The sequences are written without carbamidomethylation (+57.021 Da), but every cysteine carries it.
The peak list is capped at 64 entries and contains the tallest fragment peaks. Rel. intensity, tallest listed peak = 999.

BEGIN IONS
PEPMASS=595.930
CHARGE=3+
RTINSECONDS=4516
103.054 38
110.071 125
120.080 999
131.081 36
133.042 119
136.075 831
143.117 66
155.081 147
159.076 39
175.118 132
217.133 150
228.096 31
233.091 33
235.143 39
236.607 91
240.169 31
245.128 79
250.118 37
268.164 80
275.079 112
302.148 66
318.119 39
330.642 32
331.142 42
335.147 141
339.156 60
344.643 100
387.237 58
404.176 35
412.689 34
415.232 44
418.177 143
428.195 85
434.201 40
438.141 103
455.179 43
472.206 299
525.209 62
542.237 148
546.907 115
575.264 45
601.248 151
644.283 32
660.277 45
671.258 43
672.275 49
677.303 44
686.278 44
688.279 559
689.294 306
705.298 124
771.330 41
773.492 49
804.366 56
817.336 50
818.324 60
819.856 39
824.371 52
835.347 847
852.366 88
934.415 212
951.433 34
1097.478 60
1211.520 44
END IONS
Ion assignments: {"imm H": 110.071, "imm F": 120.080, "imm C(cam)": 133.042, "imm Y": 136.075, "int. PG": 155.081, "y1": 175.118, "a2": 217.133, "y3-NH3++": 228.096, "y3++": 236.607, "b2": 245.128, "int. PGL": 268.164, "int. CN": 275.079, "b3": 302.148, "y2-NH3": 318.119, "int. GLC": 331.142, "y2": 335.147, "y5++": 344.643, "a4": 387.237, "b4": 415.232, "y6++": 418.177, "int. PGLC": 428.195, "int. CNY": 438.141, "y3-NH3": 455.179, "y3": 472.206, "int. PGLCN": 542.237, "y13+++": 546.907, "b5": 575.264, "y4": 601.248, "y5-NH3": 671.258, "b6-NH3": 672.275, "y10++": 686.278, "y5": 688.279, "int. PGLCNY": 705.298, "y12++": 771.330, "y6-H2O": 817.336, "y6-NH3": 818.324, "y13++": 819.856, "a7": 824.371, "y6": 835.347, "b7": 852.366, "y7": 934.415, "b8": 951.433, "y8": 1097.478, "y9": 1211.520}
Peptide: FPGLCNYVFSEHCR (prob. 99%)
Modified residues: only the fixed ones
Share of listed intensity explained: 86%
Bond coverage: 13 of 13
From protein: Mucin-5B (MUC5B, Q9HC84)
Protein positions: 95-108

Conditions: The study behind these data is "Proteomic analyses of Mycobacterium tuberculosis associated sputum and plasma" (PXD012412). Species in the dataset: Mycobacterium tuberculosis and Homo sapiens. The sample: extract: FASP tryptic digest. Enzymatic digestion was performed using trypsin. Data were collected with HCD fragmentation on Q Exactive.